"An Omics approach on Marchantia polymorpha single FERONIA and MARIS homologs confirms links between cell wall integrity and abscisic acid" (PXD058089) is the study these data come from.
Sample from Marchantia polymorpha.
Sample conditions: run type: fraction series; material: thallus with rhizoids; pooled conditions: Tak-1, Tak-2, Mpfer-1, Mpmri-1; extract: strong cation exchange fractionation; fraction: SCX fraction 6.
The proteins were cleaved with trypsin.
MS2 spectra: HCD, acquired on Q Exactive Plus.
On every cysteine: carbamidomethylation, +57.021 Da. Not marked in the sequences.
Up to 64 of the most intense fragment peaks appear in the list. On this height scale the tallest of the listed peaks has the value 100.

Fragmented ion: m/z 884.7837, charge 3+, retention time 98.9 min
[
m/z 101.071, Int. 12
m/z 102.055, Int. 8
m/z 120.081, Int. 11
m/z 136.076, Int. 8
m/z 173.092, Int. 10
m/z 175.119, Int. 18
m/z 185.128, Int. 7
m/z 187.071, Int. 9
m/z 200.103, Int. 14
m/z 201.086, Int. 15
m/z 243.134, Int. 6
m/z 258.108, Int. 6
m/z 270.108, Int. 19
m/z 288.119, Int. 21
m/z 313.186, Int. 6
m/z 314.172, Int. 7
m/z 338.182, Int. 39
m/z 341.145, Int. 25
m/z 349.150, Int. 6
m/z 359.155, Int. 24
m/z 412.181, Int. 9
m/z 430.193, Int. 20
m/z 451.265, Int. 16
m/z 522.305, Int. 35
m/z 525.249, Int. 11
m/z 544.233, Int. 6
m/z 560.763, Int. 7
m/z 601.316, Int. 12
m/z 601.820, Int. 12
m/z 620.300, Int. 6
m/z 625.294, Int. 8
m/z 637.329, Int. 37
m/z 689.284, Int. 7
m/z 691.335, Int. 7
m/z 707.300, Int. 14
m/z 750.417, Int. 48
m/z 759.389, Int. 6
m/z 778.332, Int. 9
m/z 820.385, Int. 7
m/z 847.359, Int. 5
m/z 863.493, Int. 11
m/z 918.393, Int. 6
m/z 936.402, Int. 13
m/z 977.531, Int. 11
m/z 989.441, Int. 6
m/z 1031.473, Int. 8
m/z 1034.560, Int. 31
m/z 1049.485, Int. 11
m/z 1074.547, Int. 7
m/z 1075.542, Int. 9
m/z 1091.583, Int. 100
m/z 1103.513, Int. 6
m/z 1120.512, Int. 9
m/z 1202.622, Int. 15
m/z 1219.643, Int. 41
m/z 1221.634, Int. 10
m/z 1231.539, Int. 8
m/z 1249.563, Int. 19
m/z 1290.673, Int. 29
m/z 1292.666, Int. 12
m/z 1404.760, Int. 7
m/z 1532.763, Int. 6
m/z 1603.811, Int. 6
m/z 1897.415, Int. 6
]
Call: ADTAAGGYASALAELAQGGNILDAIYR
Estimated confidence: 99%
Lower-ranked matches: none found
Modifications: none
Assignments:
175.119 y1+
338.182 y2+
451.265 y3+
522.305 y4+
637.329 y5+
750.417 y6+
863.493 y7+
977.531 y8+
1034.560 y9+
1091.583 y10+
1219.643 y11+
1290.673 y12+
187.071 b2+
288.119 b3+
359.155 b4+
430.193 b5+
544.233 b7+
707.300 b8+
778.332 b9+
936.402 b11+
1049.485 b12+
1120.512 b13+
1249.563 b14+
620.300 y5-NH3+
1074.547 y10-NH3+
1202.622 y11-NH3+
601.316 y11-H2O++
601.820 y11-NH3++
270.108 b3-H2O+
341.145 b4-H2O+
412.181 b5-H2O+
689.284 b8-H2O+
847.359 b10-H2O+
918.393 b11-H2O+
1031.473 b12-H2O+
1231.539 b14-H2O+
173.092 internal-TA
185.128 internal-AL
200.103 internal-AQ
201.086 internal-AE
243.134 internal-EL
313.186 internal-LAQ
314.172 internal-LAE
349.150 internal-AGGY
101.071 imm(Q)
102.055 imm(E)
136.076 imm(Y)
1075.542 y10-NH3+ iso1